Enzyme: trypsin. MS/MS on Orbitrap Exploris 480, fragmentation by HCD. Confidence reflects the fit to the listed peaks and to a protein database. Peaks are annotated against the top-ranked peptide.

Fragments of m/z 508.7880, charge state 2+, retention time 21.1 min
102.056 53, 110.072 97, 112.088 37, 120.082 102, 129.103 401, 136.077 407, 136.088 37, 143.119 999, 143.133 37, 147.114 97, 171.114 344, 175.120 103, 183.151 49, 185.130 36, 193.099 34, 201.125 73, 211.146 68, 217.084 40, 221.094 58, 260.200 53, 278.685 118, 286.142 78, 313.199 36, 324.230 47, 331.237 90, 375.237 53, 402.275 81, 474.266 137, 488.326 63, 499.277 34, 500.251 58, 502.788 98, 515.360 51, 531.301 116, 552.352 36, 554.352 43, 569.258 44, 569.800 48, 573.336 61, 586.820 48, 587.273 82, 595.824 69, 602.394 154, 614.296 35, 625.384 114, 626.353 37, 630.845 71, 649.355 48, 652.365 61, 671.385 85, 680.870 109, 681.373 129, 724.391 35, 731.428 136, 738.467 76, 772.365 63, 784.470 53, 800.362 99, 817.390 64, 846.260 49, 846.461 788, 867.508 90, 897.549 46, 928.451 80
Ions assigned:
a2 143.119
y8 846.461
y1-H2O 129.103
b2 171.114
y6 602.394
y7 731.428
y1 147.114
y3 331.237
y4 402.275
b3 286.142
internal SL 201.125
y2 260.200
E immonium 102.056
y5 515.360
internal ES 217.084
internal LA 185.130
Sequence: AVDESLAALK [0.99]
Theoretical neutral mass: 1015.5550 Da | Precursor error: +6.4 ppm | Matched intensity: 49% | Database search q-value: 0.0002 | Protein match: PTS sugar transporter subunit IIA (C3Y92_11930, A0A4P6HL75) | Location: 49-58 | Observed mass: 1015.561 Da | Order taken from the database: A1-V2
Probably mixed in: DRLDNGEKPLLLDVRGPK [z=4] - b4 500.251, b5 614.296, y6 671.385, y7 784.470, b7 800.362, b8 928.451